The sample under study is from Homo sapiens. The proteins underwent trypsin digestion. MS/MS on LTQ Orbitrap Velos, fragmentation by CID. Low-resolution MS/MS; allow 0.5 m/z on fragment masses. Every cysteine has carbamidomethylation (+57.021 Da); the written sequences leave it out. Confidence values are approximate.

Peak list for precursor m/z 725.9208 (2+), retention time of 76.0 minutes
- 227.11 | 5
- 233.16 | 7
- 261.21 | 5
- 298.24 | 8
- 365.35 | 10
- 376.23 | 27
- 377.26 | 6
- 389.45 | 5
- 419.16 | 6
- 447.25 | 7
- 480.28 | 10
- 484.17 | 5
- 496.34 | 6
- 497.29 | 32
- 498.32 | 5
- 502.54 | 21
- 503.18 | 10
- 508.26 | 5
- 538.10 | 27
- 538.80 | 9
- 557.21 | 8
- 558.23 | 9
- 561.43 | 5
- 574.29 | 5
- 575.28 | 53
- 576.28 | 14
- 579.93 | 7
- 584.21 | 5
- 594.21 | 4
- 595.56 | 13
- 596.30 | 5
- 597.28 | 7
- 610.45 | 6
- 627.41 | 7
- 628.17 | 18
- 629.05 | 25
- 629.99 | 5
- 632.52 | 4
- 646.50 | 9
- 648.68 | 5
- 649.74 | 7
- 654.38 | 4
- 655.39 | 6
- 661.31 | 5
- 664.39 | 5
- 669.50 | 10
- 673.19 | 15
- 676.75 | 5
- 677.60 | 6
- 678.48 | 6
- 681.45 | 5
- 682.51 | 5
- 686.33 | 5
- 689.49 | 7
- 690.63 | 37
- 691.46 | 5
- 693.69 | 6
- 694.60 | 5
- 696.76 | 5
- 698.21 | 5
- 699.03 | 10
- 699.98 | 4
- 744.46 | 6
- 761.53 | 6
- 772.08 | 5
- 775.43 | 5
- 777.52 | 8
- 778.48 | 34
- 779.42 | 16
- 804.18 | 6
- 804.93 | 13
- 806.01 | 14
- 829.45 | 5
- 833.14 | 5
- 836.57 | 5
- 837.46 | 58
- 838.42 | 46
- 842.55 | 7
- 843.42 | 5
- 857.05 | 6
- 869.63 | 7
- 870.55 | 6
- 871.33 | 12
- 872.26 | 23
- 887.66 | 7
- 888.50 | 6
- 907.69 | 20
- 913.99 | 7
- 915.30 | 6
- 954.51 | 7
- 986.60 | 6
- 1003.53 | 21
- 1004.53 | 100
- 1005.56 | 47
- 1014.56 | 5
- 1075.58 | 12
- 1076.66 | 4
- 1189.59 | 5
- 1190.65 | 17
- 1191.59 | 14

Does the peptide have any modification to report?
Yes. Modification entry: a heavy SILAC label on R12 and a SILAC label on K13.

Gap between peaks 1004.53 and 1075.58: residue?
Here the gap is 71.05, a match for alanine (A) with its residue mass of 71.04.

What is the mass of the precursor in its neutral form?
A neutral mass of 1449.827 Da follows from (m/z − 1.00728) × 2.

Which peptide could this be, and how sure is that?
1. LFDAPEAPLPSR(+6)K(+4) [0.99]

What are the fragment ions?
a2	233.16
b2	261.21
b3	376.23
b3 isotope	377.26
a4	419.16
b4	447.25
y4-NH3	480.28
y4	497.29
y4 isotope	498.32
y10++	538.80
y5	610.45
y12++	669.50
b6	673.19
y6-H2O	689.49
b7	744.46
y7-NH3	761.53
y7	778.48
y7 isotope	779.42
b9	954.51
y9-H2O	986.60
y9	1004.53
y9 isotope	1005.56
y10	1075.58
y10 isotope	1076.66
y11	1190.65
y11 isotope	1191.59

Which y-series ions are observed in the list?
y4, y5, y7, y9, y10, y11 and y12.

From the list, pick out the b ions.
b2, b3, b4, b6, b7 and b9.

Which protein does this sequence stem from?
Serine/threonine-protein kinase mTOR (MTOR, P42345), residues 1121 to 1133.

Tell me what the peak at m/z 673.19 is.
You are looking at b6 at m/z 673.19, which corresponds to the first 6 residues (LFDAPE), charge 1+.